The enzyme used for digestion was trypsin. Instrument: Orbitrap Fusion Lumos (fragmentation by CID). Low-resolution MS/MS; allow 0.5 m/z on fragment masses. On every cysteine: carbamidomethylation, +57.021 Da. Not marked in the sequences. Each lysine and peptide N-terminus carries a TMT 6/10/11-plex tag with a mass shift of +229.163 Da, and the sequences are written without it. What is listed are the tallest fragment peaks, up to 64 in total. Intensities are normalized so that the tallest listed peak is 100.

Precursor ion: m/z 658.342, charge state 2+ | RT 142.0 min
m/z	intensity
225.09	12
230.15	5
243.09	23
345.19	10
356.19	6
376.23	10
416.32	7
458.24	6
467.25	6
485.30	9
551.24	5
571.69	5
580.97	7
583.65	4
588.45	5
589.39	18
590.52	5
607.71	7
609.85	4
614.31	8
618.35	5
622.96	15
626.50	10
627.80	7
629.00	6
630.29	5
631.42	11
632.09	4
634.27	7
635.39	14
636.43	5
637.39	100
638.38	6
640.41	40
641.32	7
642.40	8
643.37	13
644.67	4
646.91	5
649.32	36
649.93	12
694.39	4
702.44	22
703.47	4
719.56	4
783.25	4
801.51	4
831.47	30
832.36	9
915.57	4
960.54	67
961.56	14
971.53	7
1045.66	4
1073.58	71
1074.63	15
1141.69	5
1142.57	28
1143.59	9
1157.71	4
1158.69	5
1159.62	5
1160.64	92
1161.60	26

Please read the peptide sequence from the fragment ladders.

The neutral mass is 1314.669 Da for the 2+ precursor at m/z 658.342.

The y series goes from the C-terminus, and its starting value is water plus a proton (19.018):
y2 243.09: +224.07 = a gap that fits H + S (order open)
y3 356.19: +113.10 = L/I
y4 485.30: +129.11 = E
y5 614.31: +129.01 = E
y? 971.53: +357.22 = perhaps K(+229.16)
Intact peptide (MH+) less the final y ion: 344.15 = D with the terminal +229.16

Reading the b ions from the N-terminus, with a proton (1.007) as the start:
b1 345.19: +344.18 = D with the terminal +229.16
b2 458.24: +113.05 = L/I
b3 589.39: +131.15 = M
b4 702.44: +113.05 = L/I
b5 831.47: +129.03 = E
b6 960.54: +129.07 = E
b7 1073.58: +113.04 = L/I
b8 1160.64: +87.06 = S
Whole peptide (MH+, less water) minus the last b ion: 137.03 = H

Answer: the peptide is DIMIEELSH, with calculated mass 1314.669 Da. The ladders do not distinguish L from I.

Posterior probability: 99%
Ion assignments: {"1160.64": "b8+", "1073.58": "b7+", "960.54": "b6+", "649.32": "precursor-H2O++", "831.47": "b5+", "1142.57": "b8-H2O+", "1161.60": "b8+ M+1", "243.09": "y2+", "702.44": "b4+", "589.39": "b3+", "1074.63": "b7+ M+1", "961.56": "b6+ M+1", "225.09": "y2-H2O+", "345.19": "b1+", "485.30": "y4+", "1143.59": "b8-H2O+ M+1", "832.36": "b5+ M+1", "614.31": "y5+", "971.53": "y8+", "467.25": "y4-H2O+", "356.19": "y3+", "458.24": "b2+", "590.52": "b3+ M+1", "703.47": "b4+ M+1", "1045.66": "a7+"}